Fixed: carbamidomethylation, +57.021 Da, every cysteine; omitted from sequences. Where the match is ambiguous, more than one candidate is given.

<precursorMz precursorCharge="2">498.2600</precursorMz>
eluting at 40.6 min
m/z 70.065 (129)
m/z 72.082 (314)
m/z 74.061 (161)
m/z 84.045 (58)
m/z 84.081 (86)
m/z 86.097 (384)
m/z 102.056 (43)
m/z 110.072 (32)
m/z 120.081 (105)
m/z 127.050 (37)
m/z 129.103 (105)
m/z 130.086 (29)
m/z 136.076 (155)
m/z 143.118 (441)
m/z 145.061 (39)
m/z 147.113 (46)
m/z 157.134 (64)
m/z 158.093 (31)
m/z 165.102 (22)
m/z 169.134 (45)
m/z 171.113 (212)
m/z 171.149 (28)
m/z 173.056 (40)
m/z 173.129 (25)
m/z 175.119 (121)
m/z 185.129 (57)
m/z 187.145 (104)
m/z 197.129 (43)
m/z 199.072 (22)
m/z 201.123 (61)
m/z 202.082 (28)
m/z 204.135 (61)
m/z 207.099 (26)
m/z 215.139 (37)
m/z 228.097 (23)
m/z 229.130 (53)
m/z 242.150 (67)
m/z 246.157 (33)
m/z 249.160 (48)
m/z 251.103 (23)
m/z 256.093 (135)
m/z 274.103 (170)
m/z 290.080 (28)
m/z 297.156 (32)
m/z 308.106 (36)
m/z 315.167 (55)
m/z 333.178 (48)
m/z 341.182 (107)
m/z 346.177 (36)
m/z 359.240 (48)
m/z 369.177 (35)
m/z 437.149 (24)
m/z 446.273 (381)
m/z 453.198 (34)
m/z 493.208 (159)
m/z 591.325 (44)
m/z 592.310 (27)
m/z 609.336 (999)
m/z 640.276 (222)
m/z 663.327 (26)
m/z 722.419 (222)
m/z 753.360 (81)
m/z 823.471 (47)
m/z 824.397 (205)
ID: GDTLYSIAR
ID confidence: 90%
Elemental formula: C43H70N12O15; Mass error: -2.9 ppm; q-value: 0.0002; Measured neutral mass: 994.505 Da; Order taken from the database: G1-D2
Labelled peaks: 175.12 -> y1 | 246.16 -> y2 | 359.24 -> y3 | 446.27 -> y4 | 609.34 -> y5 | 722.42 -> y6 | 823.47 -> y7 | 173.06 -> b2 | 274.10 -> b3 | 158.09 -> y1-NH3 | 229.13 -> y2-NH3 | 591.33 -> y5-H2O | 592.31 -> y5-NH3 | 256.09 -> b3-H2O | 369.18 -> b4-H2O | 145.06 -> a2 | 157.13 -> IA-CO internal | 173.13 -> SI-CO internal | 185.13 -> IA internal | 187.15 -> TL-CO internal | 197.13 -> TL-H2O internal | 201.12 -> SI internal | 215.14 -> TL internal | 251.10 -> YS internal | 74.06 -> Imm-T | 86.10 -> Imm-L/I | 136.08 -> Imm-Y

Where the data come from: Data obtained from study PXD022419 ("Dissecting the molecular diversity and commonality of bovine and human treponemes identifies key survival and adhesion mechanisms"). Recorded for this sample: organism: Treponema phagedenis; material: cell pellet. enzyme=trypsin. Run on Q Exactive.